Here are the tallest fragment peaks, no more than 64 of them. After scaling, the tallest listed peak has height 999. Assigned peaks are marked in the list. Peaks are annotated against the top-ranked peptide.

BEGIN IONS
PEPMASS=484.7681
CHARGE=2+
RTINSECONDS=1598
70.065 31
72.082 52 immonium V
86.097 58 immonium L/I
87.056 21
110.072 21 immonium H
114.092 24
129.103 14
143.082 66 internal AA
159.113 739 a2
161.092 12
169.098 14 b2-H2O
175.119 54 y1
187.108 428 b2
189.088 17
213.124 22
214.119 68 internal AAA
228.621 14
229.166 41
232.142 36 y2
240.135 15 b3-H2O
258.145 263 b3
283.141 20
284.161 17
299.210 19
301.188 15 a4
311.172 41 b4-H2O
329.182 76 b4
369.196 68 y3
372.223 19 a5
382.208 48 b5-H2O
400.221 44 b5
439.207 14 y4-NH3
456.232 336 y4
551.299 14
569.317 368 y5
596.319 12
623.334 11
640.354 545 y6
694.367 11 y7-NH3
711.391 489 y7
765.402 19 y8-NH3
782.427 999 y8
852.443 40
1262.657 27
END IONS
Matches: {"SVAAAISHGR": "99%"}
PTMs: none
Formula: C40H69N15O13
Monoisotopic mass: 967.5199 Da
Mass error: +1.8 ppm
Share of listed intensity explained: 93%
Backbone bonds with an ion: 8 of 9
Species: Homo sapiens
Neutral mass: 967.522 Da

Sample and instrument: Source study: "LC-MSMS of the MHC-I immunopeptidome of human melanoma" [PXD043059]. In terms of species, the sample is from Homo sapiens. The sample: extract: MHC class I immunoprecipitated peptides. No protease was used to prepare these peptides. Instrument | orbitrap.